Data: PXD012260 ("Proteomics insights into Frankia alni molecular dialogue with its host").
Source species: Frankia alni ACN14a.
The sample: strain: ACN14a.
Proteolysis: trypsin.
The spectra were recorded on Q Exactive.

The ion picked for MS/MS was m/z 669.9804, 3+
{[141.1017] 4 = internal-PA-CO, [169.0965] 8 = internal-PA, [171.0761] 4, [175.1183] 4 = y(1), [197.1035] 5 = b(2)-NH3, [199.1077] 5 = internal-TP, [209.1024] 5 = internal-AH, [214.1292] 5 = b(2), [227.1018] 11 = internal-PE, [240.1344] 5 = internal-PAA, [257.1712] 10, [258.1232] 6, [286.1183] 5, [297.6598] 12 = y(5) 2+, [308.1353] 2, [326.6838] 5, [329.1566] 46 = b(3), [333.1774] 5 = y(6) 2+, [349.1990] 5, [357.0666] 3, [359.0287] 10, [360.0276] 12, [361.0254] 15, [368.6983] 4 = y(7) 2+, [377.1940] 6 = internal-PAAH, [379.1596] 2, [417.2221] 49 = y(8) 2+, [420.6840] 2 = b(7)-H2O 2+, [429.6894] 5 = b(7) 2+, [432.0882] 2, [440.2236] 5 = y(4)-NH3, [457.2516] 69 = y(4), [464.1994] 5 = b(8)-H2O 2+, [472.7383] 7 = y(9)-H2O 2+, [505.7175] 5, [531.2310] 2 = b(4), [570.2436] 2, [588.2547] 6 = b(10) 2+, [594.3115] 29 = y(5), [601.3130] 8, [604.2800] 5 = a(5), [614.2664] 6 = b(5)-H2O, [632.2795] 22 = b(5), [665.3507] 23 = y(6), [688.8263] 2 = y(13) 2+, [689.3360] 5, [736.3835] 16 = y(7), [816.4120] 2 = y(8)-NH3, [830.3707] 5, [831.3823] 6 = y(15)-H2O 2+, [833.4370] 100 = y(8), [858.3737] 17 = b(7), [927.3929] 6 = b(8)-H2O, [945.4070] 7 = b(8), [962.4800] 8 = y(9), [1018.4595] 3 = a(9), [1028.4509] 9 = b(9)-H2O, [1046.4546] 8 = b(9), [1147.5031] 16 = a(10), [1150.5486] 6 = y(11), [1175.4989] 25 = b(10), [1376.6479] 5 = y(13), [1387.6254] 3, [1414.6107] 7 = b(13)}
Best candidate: GRDW(ox)TPESTEPAAHPNAR - 75%
Precursor neutral mass: 2006.919 Da